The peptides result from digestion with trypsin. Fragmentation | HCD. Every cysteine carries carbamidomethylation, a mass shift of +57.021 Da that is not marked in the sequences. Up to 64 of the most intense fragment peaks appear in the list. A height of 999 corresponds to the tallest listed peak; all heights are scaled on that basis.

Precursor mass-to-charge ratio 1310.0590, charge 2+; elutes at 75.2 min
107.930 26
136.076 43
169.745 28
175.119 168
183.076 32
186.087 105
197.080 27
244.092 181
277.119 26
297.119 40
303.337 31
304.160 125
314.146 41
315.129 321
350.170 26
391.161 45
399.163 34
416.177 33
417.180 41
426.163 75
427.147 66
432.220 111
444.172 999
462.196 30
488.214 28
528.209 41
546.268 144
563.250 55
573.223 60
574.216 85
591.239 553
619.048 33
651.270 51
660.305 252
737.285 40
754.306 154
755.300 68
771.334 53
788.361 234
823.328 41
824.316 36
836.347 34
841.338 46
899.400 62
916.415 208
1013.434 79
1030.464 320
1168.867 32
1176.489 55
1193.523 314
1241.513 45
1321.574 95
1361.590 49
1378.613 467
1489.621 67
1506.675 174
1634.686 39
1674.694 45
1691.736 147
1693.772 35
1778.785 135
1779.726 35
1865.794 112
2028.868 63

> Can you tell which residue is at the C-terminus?
Arginine, symbol R.

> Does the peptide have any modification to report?
Yes - acetylation on the N-terminus.

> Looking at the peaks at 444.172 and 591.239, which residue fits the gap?
The separation is 147.067, consistent with phenylalanine (F) at residue mass 147.068.

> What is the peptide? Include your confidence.
[+42.0106]-SANEFYSSGQQGQYNQQNNQER 0.99

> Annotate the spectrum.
{"imm Y": 136.076, "y1": 175.119, "b2-H2O": 183.076, "internal AN": 186.087, "internal NE": 244.092, "internal EF": 277.119, "b3-H2O": 297.119, "y2": 304.160, "internal GQQ": 314.146, "b3": 315.129, "internal NEF": 391.161, "a4": 416.177, "b4-H2O": 426.163, "b4-NH3": 427.147, "y3": 432.220, "b4": 444.172, "internal ANEF": 462.196, "y4": 546.268, "b5-H2O": 573.223, "b5-NH3": 574.216, "b5": 591.239, "y5": 660.305, "b6-NH3": 737.285, "b6": 754.306, "y6-NH3": 771.334, "y6": 788.361, "b7-H2O": 823.328, "b7-NH3": 824.316, "b7": 841.338, "y7-NH3": 899.400, "y7": 916.415, "y8-NH3": 1013.434, "y8": 1030.464, "y9-NH3": 1176.489, "y9": 1193.523, "b11": 1241.513, "y10": 1321.574, "y11-NH3": 1361.590, "y11": 1378.613, "y12-NH3": 1489.621, "y12": 1506.675, "y14-NH3": 1674.694, "y14": 1691.736, "y15": 1778.785, "y16": 1865.794, "y17": 2028.868}

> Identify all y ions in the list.
y1, y2, y3, y4, y5, y6, y7, y8, y9, y10, y11, y12, y14, y15, y16 and y17.

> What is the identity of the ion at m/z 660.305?
m/z 660.305, ion y5, the last 5 residues (NNQER), charge 1+.

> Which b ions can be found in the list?
b3, b4, b5, b6, b7 and b11.